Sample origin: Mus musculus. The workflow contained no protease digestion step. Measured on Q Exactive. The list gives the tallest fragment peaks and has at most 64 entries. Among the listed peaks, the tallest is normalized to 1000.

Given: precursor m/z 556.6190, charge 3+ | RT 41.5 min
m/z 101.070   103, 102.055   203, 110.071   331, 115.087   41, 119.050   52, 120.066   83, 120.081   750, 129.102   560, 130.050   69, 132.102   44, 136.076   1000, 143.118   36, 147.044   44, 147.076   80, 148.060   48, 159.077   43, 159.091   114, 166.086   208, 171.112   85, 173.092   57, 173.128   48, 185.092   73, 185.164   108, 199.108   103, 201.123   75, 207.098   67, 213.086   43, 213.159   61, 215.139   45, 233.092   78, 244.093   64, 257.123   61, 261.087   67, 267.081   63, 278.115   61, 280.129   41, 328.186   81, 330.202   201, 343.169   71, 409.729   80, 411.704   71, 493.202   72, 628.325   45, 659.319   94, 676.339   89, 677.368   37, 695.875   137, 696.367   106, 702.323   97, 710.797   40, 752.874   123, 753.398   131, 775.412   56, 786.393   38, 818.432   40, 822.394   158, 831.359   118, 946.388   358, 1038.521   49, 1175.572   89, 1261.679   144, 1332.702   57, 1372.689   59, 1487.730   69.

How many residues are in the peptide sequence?
14 residues long.

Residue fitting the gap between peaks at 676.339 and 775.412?
For a gap of 99.073, the match is valine (V), with residue mass 99.068.

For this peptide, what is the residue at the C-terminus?
L/I, that is, leucine or isoleucine.

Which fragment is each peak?
m/z 132.102: y1
m/z 330.202: y3
m/z 822.394: y7
m/z 411.704: y7++
m/z 1261.679: y11
m/z 695.875: y12++
m/z 278.115: b2
m/z 676.339: b5
m/z 775.412: b6
m/z 215.139: y2-H2O
m/z 1487.730: y13-NH3
m/z 261.087: b2-NH3
m/z 659.319: b5-NH3
m/z 493.202: int. PEEH
m/z 102.055: imm(E)
m/z 110.071: imm(H)
m/z 136.076: imm(Y)

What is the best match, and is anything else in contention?
  YNELRVAPEEHPTL - firm, 99%

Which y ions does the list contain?
y1, y3, y7, y11 and y12.

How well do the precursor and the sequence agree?
Taking 556.6178 as the calculated m/z, the error equals +2.2 ppm.